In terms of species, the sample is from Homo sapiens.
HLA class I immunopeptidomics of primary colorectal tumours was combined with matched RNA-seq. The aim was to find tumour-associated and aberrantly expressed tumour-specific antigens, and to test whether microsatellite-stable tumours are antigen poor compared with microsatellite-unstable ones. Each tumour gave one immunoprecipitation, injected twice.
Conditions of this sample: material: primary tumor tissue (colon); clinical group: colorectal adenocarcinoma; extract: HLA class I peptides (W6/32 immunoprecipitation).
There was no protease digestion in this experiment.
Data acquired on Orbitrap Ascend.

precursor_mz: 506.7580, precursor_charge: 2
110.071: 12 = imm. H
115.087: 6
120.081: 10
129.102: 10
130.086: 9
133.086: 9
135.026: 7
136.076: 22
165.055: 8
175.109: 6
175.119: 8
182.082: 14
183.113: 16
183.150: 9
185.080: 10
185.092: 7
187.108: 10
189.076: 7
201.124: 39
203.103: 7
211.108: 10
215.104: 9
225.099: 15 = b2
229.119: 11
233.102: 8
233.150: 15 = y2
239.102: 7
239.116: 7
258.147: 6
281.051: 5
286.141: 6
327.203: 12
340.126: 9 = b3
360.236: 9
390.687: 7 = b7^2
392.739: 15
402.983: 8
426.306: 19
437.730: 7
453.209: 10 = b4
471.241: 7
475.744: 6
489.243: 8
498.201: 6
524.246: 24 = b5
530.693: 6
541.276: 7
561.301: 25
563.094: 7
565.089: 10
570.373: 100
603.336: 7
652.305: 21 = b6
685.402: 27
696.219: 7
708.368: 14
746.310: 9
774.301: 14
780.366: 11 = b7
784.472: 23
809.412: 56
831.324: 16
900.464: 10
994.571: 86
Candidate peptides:
  SHDIAQQTL | strong, 90%
Chemical formula: C42H69N13O16
Monoisotopic mass: 1011.4985 Da
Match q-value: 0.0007
Neutral mass: 1011.501 Da